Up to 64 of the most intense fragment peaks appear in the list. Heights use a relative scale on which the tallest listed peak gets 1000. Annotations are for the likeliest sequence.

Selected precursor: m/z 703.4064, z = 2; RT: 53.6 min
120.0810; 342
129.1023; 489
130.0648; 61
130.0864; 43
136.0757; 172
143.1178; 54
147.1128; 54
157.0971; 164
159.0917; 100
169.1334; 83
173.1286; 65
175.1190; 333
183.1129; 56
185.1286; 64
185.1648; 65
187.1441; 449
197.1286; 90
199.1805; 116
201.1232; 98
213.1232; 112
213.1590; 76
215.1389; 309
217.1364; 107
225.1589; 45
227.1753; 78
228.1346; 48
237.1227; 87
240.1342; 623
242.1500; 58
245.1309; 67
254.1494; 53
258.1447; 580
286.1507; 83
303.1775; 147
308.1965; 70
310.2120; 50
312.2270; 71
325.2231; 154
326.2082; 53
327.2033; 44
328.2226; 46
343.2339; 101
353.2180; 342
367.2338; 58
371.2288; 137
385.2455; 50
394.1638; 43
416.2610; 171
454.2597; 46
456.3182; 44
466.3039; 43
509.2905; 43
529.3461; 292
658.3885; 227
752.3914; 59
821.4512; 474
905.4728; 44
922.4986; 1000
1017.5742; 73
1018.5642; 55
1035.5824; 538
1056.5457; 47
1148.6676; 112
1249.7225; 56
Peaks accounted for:
- 922.50: y7
- 240.13: b3-H2O
- 258.14: b3
- 1035.58: y8
- 129.10: a2
- 821.45: y6
- 187.14: internal-TL-CO
- 353.22: b4-H2O
- 175.12: y1
- 215.14: internal-TL
- 529.35: y4
- 658.39: y5
- 136.08: imm(Y)
- 416.26: y3
- 157.10: b2
- 303.18: y2
- 371.23: b4
- 199.18: internal-LL-CO
- 1148.67: y9
- 343.23: a4
- 201.12: internal-VT
- 197.13: internal-TL-H2O
- 286.15: y2-NH3
- 227.18: internal-LL
- 1017.57: y8-H2O
- 173.13: internal-VT-CO
- 242.15: internal-LQ
- 1249.72: y10
- 183.11: internal-VT-H2O
- 1018.56: y8-NH3
- 310.21: internal-TLL-H2O
- 328.22: internal-TLL
- 905.47: y7-NH3
- 394.16: internal-TYE
- 466.30: b5-H2O
- 509.29: y8-H2O^2
Peptide call: GVTLLTYELLQR
Assignment confidence: 0.99
Formula: C64H108N16O19; Theoretical neutral mass: 1404.7977 Da; From protein: Electrogenic aspartate/glutamate antiporter SLC25A13, mitochondrial (Slc25a13, Q9QXX4); Residues: 595-606; Protein's organism: Mus musculus; Specificity: one end was not made by the enzyme; Residues whose order the peaks leave open: G1-V2

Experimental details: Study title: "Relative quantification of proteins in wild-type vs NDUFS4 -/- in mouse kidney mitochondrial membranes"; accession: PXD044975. Sample origin: Mus musculus. The sample: material: kidney mitochondrial membranes; genotype: wild type; health: healthy; time: age 4-5 weeks. Digestion: trypsin. Spectra were recorded on Q Exactive HF using HCD fragmentation.